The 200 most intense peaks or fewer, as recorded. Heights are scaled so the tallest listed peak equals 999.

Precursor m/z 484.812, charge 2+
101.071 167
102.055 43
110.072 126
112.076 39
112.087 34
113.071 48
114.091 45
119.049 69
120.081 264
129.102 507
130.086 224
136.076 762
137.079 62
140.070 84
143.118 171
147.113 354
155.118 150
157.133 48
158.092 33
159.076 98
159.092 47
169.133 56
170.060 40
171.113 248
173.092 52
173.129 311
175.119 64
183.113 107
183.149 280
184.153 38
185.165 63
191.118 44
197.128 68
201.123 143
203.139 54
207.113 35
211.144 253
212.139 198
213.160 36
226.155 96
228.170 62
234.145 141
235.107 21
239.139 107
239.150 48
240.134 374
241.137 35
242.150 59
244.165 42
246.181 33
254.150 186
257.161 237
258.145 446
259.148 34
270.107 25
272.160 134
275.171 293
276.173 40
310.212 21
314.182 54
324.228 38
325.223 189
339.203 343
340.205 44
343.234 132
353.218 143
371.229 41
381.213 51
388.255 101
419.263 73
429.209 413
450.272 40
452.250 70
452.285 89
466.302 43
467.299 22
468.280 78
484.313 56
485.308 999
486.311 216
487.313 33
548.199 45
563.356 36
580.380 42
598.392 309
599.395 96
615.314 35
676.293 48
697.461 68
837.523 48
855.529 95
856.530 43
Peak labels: 101.071 is imm. Q; 129.102 is y1-H2O; 130.086 is y1-NH3; 143.118 is a2; 147.113 is y1; 171.113 is b2; 244.165 is a3; 254.150 is b3-H2O; 257.161 is y2-H2O; 258.145 is y2-NH3; 259.148 is y2-NH3 M+1; 272.160 is b3; 275.171 is y2; 276.173 is y2 M+1; 310.212 is int(VLP); 324.228 is int(LPL); 339.203 is int(PLQ); 340.205 is int(PLQ) M+1; 343.234 is a4; 353.218 is b4-H2O; 371.229 is b4; 388.255 is y3; 419.263 is y8-H2O++; 452.285 is int(LPLQ); 466.302 is b5-H2O; 467.299 is y4-H2O; 468.280 is y4-NH3; 563.356 is b6-H2O; 598.392 is y5; 599.395 is y5 M+1; 697.461 is y6; 837.523 is y8-H2O; 855.529 is y8; 856.530 is y8 M+1
What it could be:
1) LGTVLPLQK, near certain
PTMs: none | Cleavages seen: 7 of 8 | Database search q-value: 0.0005 | From protein: Leukocyte cell-derived chemotaxin-2 (LECT2, A0A3Q2HHG3) | Location: 129-137 | Taxon: Equus caballus | Precursor neutral mass: 967.609 Da | Residues the ladder does not order: L5-P6

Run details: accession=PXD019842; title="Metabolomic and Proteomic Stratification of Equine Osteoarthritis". The sample was taken from Equus caballus. Conditions of this sample: material: synovial fluid; extract: ProteoMiner depleted. Proteolytic enzyme: trypsin. The instrument was Q Exactive.